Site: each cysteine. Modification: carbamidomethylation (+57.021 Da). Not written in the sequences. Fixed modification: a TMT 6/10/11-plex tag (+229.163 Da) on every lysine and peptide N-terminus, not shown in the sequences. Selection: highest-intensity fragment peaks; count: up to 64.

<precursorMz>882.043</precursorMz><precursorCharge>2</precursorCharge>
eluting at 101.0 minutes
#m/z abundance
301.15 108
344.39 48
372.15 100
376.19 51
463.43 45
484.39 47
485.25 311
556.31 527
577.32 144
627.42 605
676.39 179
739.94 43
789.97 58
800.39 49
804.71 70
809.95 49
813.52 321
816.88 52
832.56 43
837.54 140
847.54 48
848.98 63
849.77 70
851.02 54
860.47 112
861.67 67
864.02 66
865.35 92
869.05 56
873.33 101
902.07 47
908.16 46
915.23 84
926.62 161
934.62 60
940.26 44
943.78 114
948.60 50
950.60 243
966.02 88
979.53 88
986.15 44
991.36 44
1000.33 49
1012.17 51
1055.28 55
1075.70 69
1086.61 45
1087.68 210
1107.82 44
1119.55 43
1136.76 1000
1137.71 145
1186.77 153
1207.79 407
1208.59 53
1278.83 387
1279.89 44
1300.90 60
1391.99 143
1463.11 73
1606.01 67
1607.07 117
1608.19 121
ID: AAIAAPILHVNSK
Estimated confidence: fairly high
Modifications: only the fixed ones; Molecular formula: C75[13C]8H141N19[15N]2O20; Intensity explained: 69%; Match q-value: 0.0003; Protein match: Glutathione hydrolase 5 proenzyme (GGT5, P36269); Measured neutral mass: 1762.071 Da; Residues whose order the peaks leave open: P6-I7
Annotated peaks: 301.15 is b1 | 344.39 is a2 | 372.15 is b2 | 376.19 is y1 | 463.43 is y2 | 485.25 is b3 | 556.31 is b4 | 577.32 is y3 | 627.42 is b5 | 676.39 is y4 | 813.52 is y5 | 837.54 is b7 | 873.33 is precursor-H2O++ | 926.62 is y6 | 950.60 is b8 | 1087.68 is b9 | 1119.55 is y8-NH3 | 1136.76 is y8 | 1137.71 is y8 M+1 | 1186.77 is b10 | 1207.79 is y9 | 1278.83 is y10 | 1279.89 is y10 M+1 | 1300.90 is b11 | 1391.99 is y11

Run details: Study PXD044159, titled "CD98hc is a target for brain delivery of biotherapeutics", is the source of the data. The sample was taken from Homo sapiens. Enzymatic digestion was performed using trypsin. Mass spectrometer: Orbitrap Fusion. Fragmentation method: CID. Fragment masses are of low resolution, good to about 0.5 m/z.